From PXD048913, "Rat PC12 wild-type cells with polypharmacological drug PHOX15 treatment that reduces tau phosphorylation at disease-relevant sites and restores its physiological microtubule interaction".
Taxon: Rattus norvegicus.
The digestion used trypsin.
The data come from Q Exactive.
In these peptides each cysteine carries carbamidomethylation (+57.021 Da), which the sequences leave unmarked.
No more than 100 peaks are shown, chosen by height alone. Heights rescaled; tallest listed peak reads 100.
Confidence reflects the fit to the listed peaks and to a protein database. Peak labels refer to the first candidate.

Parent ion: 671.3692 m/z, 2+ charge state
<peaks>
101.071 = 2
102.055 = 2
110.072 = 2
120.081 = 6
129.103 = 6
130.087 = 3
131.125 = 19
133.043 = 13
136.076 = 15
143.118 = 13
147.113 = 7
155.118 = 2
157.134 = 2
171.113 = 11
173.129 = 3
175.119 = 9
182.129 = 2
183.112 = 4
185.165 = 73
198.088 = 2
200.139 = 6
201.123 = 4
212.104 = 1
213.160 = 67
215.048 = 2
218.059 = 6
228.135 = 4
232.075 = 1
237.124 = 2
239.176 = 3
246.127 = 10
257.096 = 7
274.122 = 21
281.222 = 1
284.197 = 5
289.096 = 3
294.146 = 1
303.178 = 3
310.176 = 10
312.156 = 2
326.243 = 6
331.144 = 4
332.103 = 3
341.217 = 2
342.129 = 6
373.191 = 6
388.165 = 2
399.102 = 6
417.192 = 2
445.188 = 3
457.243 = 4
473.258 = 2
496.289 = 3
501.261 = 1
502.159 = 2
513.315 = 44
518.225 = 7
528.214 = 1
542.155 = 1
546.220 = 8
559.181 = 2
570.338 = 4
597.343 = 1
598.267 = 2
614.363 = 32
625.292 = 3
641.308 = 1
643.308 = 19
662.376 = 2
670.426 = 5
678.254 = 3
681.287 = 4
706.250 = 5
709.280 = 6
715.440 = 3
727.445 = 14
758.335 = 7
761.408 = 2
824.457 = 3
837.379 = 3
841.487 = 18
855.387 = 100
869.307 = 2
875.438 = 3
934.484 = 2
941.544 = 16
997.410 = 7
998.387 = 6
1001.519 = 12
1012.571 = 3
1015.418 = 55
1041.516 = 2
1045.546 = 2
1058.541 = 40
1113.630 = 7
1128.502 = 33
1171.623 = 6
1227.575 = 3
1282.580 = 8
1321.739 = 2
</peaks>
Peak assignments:
mz,ion
175.119,y_1 +R
303.178,y_2 +Q
513.315,y_4 +PL
614.363,y_5 +T
727.445,y_6 +I
841.487,y_7 +N
1001.519,y_8 +C
501.261,y_8^2+
1058.541,y_9 +G
1171.623,y_10 +L
171.113,b_2 +GL
284.197,b_3 +L
341.217,b_4 +G
496.289,y_4-NH3
824.457,y_7-NH3
1041.516,y_9-NH3
598.267,b_6-NH3
143.118,a_2
331.144,internal LGC
332.103,internal GCN
388.165,internal CNI
445.188,internal LGCN
101.071,immonium Q
133.043,immonium C(cam)
Peptide call: GLLGCNITPLQR (prob. 99%)
Molecular formula: C57H100N18O17S
Calculated mass: 1340.7235 Da
Precursor error: +0.3 ppm
Bond coverage: 9 of 11
Taxon: Rattus norvegicus
Measured neutral mass: 1340.724 Da
Residues whose order the peaks leave open: G1-L2, P9-L10
Probably co-isolated: LVICPDEGFYK (2+), giving y_1 147.113, b_2 213.160, y_2 310.176, b_3 326.243, y_3 457.243, y_5 643.308, y_6 758.335, y_7 855.387, y_8 1015.418, y_9 1128.502, y_10 1227.575